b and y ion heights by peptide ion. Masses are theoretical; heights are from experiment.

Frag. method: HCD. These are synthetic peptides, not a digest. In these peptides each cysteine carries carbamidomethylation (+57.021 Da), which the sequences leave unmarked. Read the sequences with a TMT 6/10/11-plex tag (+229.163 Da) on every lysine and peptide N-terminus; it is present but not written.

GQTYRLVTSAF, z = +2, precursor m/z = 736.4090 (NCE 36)
166.086;65 (y1)
237.123;46 (y2)
287.192;42 (b1)
324.155;9 (y3)
415.250;39 (b2)
418.235;93 (b5++)
425.203;11 (y4)
474.777;22 (b6++)
516.298;81 (b3)
524.311;34 (b7++)
574.835;43 (b8++)
618.351;96 (b9++)
653.869;100 (b10++)
679.361;35 (b4)
793.457;34 (y7)
948.546;11 (b6)
956.520;24 (y8)
1057.568;22 (y9)

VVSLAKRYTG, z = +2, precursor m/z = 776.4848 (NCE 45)
329.239;100 (b1)
428.307;44 (b2)
496.251;13 (y4)
515.339;46 (b3)
628.423;40 (b4)
699.460;28 (b5)
1124.662;16 (y8)
1223.731;19 (y9)

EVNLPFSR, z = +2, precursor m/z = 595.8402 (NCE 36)
175.119;46 (y1)
262.151;7 (y2)
359.213;35 (b1)
409.219;2 (y3)
458.281;23 (b2)
506.272;26 (y4)
572.324;100 (b3)
619.356;11 (y5)
685.408;99 (b4)
733.399;22 (y6)
782.461;5 (b5)
832.468;43 (y7)
929.529;13 (b6)
1016.561;16 (b7)

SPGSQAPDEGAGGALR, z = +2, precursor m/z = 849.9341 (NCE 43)
175.119;64 (y1)
288.203;10 (y2)
317.202;81 (b1)
359.240;4 (y3)
416.262;7 (y4)
471.276;13 (b3)
473.283;12 (y5)
544.320;5 (y6)
558.308;18 (b4)
601.342;56 (y7)
686.367;38 (b5)
730.384;100 (y8)
757.404;34 (b6)
845.411;7 (y9)
942.464;46 (y10)
969.484;6 (b8)
1013.501;19 (y11)
1141.560;4 (y12)
1228.592;4 (y13)
1285.613;7 (y14)
1382.666;32 (y15)

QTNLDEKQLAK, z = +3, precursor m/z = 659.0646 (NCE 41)
358.229;77 (b1)
376.276;72 (y1)
447.313;69 (y2)
459.276;22 (b2)
523.360;30 (y5++)
560.397;47 (y3)
573.319;45 (b3)
587.882;85 (y6++)
644.369;25 (b7++)
645.395;16 (y7++)
686.403;21 (b4)
688.456;34 (y4)
701.937;10 (y8++)
708.398;43 (b8++)
758.959;13 (y9++)
764.940;22 (b9++)
800.459;20 (b10++)
801.430;100 (b5)
809.482;41 (y10++)
930.473;31 (b6)
1045.713;5 (y5)
1174.756;5 (y6)
1289.783;6 (y7)
1402.867;3 (y8)
1415.789;2 (b8)

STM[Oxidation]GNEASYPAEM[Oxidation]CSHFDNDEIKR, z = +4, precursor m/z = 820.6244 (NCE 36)
175.119;18 (y1)
317.202;5 (b1)
323.234;5 (y3++)
387.755;25 (y4++)
418.250;13 (b2)
468.247;4 (y9+++)
502.290;31 (y6++)
532.377;5 (y2)
550.602;5 (y11+++)
559.804;11 (y7++)
565.285;31 (b3)
599.613;5 (y12+++)
622.307;27 (b4)
633.338;25 (y8++)
642.628;11 (y13+++)
645.461;7 (y3)
666.307;7 (y14+++)
698.658;76 (y15+++)
701.867;31 (y9++)
736.350;42 (b5)
745.383;33 (y10++)
753.012;7 (y16+++)
774.503;25 (y4)
825.399;42 (y11++)
865.392;42 (b6)
889.530;4 (y5)
898.917;24 (y12++)
936.429;31 (b7)
963.438;18 (y13++)
988.432;4 (y23+++)
998.956;27 (y14++)
1003.573;31 (y6)
1023.461;69 (b8)
1047.483;100 (y15++)
1118.600;15 (y7)
1129.014;7 (y16++)
1172.530;7 (y17++)
1186.525;33 (b9)
1208.049;2 (y18++)
1265.669;16 (y8)
1402.728;7 (y9)
1483.657;2 (b12)
1489.760;4 (y10)
1649.790;2 (y11)

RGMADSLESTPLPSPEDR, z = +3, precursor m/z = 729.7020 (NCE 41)
175.119;51 (y1)
193.639;1 (b1++)
222.150;2 (b2++)
258.624;5 (y4++)
287.670;1 (b3++)
290.146;23 (y2)
323.189;3 (b4++)
350.667;7 (y6++)
380.702;100 (b5++)
386.271;7 (b1)
419.188;2 (y3)
424.218;42 (b6++)
480.760;22 (b7++)
516.241;26 (y4)
545.282;52 (b8++)
588.798;18 (b9++)
603.273;17 (y5)
639.321;5 (b10++)
645.370;3 (b4)
700.326;84 (y6)
760.397;31 (b5)
813.410;10 (y7)
847.429;16 (b6)
910.463;49 (y8)
960.513;7 (b7)
1011.511;2 (y9)
1089.556;7 (b8)
1098.543;6 (y10)
1176.588;2 (b9)
1227.585;2 (y11)
1277.636;1 (b10)